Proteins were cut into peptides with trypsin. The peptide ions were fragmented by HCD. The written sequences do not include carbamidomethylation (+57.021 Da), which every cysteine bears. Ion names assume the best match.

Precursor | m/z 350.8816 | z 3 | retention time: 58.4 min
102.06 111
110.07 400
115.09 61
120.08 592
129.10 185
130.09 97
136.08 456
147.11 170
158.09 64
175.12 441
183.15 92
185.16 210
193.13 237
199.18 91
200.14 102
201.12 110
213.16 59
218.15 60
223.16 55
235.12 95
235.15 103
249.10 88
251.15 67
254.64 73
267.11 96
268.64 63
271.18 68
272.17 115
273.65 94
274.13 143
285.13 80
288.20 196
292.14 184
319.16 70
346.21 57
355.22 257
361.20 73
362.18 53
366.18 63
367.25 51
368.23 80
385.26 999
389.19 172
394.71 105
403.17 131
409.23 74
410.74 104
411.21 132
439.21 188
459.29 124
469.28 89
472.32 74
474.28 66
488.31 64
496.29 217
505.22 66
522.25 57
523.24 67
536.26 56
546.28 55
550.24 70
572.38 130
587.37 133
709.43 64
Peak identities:
* 147.11 = y1
* 218.15 = y2
* 346.21 = y3
* 459.29 = y4
* 572.38 = y5
* 709.43 = y6
* 355.22 = y6^2
* 469.28 = y8^2
* 213.16 = b2
* 129.10 = y1-18
* 130.09 = y1-17
* 200.14 = y2-18
* 201.12 = y2-17
* 410.74 = y7-18^2
* 185.16 = a2
* 366.18 = internal-VEH
* 102.06 = Imm-E
* 110.07 = Imm-H
First choice: LVEHIIQAK - 0.99
Modifications: none | Chemical formula: C48H83N13O13 | Precursor mass error: -0.3 ppm | Share of listed intensity explained: 27% | Bond coverage: 8 of 8 | Neutral mass: 1049.623 Da | Residues the ladder does not order: none